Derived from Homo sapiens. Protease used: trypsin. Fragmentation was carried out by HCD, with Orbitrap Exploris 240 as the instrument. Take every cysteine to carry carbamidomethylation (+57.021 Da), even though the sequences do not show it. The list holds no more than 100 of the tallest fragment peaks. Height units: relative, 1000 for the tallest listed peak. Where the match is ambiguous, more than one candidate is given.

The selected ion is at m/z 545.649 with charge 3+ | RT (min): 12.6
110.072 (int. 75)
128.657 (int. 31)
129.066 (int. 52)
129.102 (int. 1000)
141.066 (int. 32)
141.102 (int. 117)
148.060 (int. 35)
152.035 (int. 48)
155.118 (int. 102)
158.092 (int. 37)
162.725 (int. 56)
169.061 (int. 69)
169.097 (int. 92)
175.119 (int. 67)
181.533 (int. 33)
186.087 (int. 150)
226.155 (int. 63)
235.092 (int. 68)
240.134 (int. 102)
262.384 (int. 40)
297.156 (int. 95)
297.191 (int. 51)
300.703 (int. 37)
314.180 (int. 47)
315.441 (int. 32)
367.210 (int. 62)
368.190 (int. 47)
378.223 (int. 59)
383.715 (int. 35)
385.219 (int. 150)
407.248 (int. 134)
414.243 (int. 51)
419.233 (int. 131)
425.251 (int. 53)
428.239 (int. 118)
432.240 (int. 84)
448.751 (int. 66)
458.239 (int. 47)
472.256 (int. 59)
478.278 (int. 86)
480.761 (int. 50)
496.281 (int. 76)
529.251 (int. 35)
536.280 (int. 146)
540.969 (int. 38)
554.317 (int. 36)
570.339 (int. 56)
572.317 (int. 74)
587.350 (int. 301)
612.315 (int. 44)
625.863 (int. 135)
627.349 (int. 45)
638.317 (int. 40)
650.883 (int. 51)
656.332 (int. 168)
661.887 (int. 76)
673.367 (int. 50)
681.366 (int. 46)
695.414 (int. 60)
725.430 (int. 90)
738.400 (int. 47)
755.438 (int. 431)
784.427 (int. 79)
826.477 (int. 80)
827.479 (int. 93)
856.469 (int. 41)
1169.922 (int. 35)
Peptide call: GQKAPAQKAPAPKASGK, probable, 90%
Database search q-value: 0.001
Protein's organism: Homo sapiens
Order not fixed by the main ion series: G1-Q2, P5-Q7, P10-A11, P12-K17
Identified fragments:
m/z 129.102: y1-H2O
m/z 755.438: y8
m/z 587.350: y6
m/z 385.219: b4
m/z 186.087: b2
m/z 536.280: b6-NH3
m/z 625.863: y13++
m/z 240.134: internal APA
m/z 297.156: b3-NH3
m/z 725.430: y15++
m/z 432.240: b9-NH3++
m/z 826.477: y9
m/z 169.061: b2-NH3
m/z 367.210: b4-H2O
m/z 378.223: y8++
m/z 425.251: internal QKAP
m/z 297.191: internal KAP
m/z 480.761: b10-NH3++
m/z 368.190: b4-NH3
m/z 314.180: b3
m/z 681.366: b7
m/z 158.092: a2